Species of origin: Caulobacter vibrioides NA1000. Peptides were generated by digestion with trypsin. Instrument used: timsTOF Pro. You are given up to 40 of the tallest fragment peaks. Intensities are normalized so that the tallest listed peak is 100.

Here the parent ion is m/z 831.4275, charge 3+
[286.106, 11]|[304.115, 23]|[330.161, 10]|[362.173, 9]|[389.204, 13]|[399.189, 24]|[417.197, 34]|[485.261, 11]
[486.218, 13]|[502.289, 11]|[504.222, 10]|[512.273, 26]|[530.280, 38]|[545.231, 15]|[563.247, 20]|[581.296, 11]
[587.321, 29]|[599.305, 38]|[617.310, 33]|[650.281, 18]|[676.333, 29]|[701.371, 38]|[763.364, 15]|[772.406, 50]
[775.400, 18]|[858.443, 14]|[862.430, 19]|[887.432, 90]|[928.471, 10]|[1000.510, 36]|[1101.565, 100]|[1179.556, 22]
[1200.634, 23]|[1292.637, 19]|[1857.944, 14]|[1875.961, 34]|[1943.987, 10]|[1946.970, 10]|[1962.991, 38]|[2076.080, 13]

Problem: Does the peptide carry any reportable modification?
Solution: None.

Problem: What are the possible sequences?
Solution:
1. TDSLLSPYTSNIVTLDANNNIAR [secure]

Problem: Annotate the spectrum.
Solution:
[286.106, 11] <b3-H2O+>|[304.115, 23] <b3+>|[330.161, 10] <unknown>|[362.173, 9] <internal-PYT>|[389.204, 13] <a4+>|[399.189, 24] <b4-H2O+>|[417.197, 34] <b4+>|[485.261, 11] <unknown>
[486.218, 13] <unknown>|[502.289, 11] <a5+>|[504.222, 10] <unknown>|[512.273, 26] <b5-H2O+>|[530.280, 38] <b5+>|[545.231, 15] <unknown>|[563.247, 20] <internal-PYTSN>|[581.296, 11] <unknown>
[587.321, 29] <y5+>|[599.305, 38] <b6-H2O+>|[617.310, 33] <b6+>|[650.281, 18] <unknown>|[676.333, 29] <internal-PYTSNI>|[701.371, 38] <y6+>|[763.364, 15] <unknown>|[772.406, 50] <y7+>
[775.400, 18] <unknown>|[858.443, 14] <unknown>|[862.430, 19] <unknown>|[887.432, 90] <y8+>|[928.471, 10] <unknown>|[1000.510, 36] <y9+>|[1101.565, 100] <y10+>|[1179.556, 22] <b11+>
[1200.634, 23] <y11+>|[1292.637, 19] <b12+>|[1857.944, 14] <y17-H2O+>|[1875.961, 34] <y17+>|[1943.987, 10] <unknown>|[1946.970, 10] <unknown>|[1962.991, 38] <y18+>|[2076.080, 13] <y19+>